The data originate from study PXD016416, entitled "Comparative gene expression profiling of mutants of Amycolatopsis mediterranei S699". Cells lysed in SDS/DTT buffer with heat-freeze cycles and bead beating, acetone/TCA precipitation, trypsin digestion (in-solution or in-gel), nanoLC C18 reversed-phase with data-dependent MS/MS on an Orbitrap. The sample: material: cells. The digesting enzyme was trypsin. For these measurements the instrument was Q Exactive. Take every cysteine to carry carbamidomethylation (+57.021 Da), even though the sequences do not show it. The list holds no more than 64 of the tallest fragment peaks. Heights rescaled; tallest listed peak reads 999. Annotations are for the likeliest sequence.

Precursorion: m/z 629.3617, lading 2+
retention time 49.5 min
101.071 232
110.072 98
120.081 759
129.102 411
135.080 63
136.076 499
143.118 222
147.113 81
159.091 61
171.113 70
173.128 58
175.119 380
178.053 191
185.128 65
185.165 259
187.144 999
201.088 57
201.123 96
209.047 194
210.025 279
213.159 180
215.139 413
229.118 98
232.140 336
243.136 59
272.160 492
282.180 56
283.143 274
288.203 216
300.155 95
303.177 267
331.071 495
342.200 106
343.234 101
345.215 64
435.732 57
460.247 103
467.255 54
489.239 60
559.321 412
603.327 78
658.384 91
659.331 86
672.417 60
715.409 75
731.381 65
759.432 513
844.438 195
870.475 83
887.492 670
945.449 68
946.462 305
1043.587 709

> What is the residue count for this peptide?
Number of residues: 12.

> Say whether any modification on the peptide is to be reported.
No modification to report.

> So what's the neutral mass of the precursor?
The neutral mass is 1256.709 Da, from (m/z − 1.00728) × 2.

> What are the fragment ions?
a2 (187.144), y10 (1043.587), y8 (887.492), y7 (759.432), b3 (272.160), b2 (215.139), y5 (559.321), y1 (175.119), y2 (232.140), int. VL-CO (185.165), Imm-Q (101.071), int. LG-CO (143.118), int. VL (213.159), y4 (460.247), int. LD (229.118), int. TV (201.123), y6 (658.384), y8-NH3 (870.475), int. LG (171.113), int. TV-CO (173.128), y8-NH3++ (435.732)

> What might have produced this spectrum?
TLGVQTVVLDGR
Assignment confidence: 0.99

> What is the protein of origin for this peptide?
Organophosphate acid anhydrase (RAM_27240, A0A9R0P098), residues 17 to 28.

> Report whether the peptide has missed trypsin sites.
None were missed.

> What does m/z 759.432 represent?
The ion at m/z 759.432 is y7, corresponding to the last 7 residues (TVVLDGR), charge 1+.

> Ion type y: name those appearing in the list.
y1, y2, y4, y5, y6, y7, y8 and y10.